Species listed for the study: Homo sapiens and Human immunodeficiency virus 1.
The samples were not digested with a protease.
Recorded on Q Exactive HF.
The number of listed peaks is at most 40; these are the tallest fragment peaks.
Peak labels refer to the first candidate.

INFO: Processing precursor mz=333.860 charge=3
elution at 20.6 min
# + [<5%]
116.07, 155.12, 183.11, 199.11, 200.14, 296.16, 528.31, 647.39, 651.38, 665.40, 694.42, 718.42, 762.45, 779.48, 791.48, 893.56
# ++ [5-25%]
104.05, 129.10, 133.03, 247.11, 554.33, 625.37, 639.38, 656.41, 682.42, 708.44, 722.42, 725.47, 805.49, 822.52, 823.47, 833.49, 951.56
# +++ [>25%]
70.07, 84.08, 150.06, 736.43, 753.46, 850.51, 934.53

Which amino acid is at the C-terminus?
Residue: methionine (M).

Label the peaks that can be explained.
150.06 [y(1)]; 247.11 [y(2)]; 200.14 [b(2)]; 656.41 [b(6)]; 753.46 [b(7)]; 850.51 [b(8)]; 183.11 [b(2)-NH3]; 639.38 [b(6)-NH3]; 736.43 [b(7)-NH3]; 833.49 [b(8)-NH3]; 725.47 [a(7)]; 822.52 [a(8)]; 70.07 [immonium P]; 84.08 [immonium K-NH3]; 104.05 [immonium M]

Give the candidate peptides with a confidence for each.
KAKKEAPPM (0.99)

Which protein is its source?
Small ribosomal subunit protein uS19 (RPS15, P62841, Homo sapiens), residues 62 to 70.